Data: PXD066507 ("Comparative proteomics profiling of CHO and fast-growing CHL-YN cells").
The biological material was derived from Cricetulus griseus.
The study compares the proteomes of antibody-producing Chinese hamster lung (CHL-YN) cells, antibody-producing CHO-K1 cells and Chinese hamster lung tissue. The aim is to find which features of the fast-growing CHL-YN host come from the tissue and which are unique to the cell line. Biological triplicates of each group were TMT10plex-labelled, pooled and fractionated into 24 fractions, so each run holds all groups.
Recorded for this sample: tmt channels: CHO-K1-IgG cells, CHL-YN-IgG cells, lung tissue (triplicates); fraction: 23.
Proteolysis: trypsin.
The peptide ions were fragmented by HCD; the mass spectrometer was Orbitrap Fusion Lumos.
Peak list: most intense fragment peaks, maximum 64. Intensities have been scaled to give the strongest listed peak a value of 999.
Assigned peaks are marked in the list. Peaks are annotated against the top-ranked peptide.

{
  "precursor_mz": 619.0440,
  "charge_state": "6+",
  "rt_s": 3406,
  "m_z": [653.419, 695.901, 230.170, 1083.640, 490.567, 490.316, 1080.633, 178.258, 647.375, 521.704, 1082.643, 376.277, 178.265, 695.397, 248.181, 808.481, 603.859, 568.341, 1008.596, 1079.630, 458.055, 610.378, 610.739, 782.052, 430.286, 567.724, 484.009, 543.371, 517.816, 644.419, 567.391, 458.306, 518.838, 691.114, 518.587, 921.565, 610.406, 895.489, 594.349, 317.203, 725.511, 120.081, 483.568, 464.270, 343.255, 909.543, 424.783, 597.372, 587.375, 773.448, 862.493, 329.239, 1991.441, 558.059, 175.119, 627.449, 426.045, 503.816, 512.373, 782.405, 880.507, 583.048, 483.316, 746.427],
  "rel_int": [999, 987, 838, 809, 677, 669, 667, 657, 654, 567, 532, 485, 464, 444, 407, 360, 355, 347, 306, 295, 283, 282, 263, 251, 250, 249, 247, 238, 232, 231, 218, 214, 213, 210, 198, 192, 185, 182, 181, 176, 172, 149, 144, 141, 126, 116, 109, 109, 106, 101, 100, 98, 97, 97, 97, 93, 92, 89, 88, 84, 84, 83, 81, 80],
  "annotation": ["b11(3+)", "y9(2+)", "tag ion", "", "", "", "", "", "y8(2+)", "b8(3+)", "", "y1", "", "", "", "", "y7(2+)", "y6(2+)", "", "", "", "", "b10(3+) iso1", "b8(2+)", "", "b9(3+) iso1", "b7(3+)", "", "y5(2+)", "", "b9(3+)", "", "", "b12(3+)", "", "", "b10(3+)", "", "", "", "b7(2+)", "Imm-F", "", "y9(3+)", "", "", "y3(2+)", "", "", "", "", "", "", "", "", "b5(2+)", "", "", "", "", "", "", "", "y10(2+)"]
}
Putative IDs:
1. (+229.16)-K(+229.16)PIK(+229.16)VPVLHEELFTPSATGEK(+229.16)DK(+229.16) [99%]
PTMs: a TMT 6/10/11-plex tag on the N-terminus, a TMT 6/10/11-plex tag on K1, a TMT 6/10/11-plex tag on K4, a TMT 6/10/11-plex tag on K21 and a TMT 6/10/11-plex tag on K23 | Molecular formula: C157[13C]20H291N34[15N]5O45 | Mass error: -0.0 ppm | Share of listed intensity explained: 42% | Bonds covered: 15 of 22 | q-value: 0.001 | From protein: Evolutionarily conserved signaling intermediate in Toll pathway, mitochondrial (Ecsit, A0A9J7GY04) | Position in protein: 64-86 | Organism: Cricetulus griseus